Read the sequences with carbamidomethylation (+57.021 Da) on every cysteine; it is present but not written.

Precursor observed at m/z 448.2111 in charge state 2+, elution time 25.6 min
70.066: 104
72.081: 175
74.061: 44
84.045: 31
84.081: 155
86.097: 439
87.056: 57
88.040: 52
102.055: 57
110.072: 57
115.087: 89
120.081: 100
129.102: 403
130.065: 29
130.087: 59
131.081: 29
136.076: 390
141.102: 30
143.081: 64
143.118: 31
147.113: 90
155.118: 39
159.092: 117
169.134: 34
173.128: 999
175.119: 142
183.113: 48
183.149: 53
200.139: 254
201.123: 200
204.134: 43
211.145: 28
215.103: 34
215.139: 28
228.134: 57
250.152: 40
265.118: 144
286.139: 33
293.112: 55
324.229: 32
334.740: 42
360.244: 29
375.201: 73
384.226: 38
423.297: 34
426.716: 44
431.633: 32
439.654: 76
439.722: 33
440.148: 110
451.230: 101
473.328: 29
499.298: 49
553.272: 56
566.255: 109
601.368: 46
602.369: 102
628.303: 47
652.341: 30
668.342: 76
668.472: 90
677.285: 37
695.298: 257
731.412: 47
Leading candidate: SLEDFER
Confidence: highly likely, 95%
Chemical formula: C38H58N10O15
Calculated monoisotopic mass: 894.4083 Da
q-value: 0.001
Neutral mass: 894.408 Da
Residues whose order the peaks leave open: S1-L2, F5-E6
Peak assignments: [(84.045, "immonium E-H2O"), (86.097, "immonium L/I"), (88.040, "immonium D"), (102.055, "immonium E"), (120.081, "immonium F"), (173.128, "a2"), (175.119, "y1"), (183.113, "b2-H2O"), (201.123, "b2"), (451.230, "y3"), (566.255, "y4"), (677.285, "y5-H2O"), (695.298, "y5")]

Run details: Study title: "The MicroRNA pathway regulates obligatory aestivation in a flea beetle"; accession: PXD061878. Sampled organism(s): Psylliodes chrysocephalus. enzyme=trypsin. The instrument was Q Exactive, and the fragmentation method was HCD.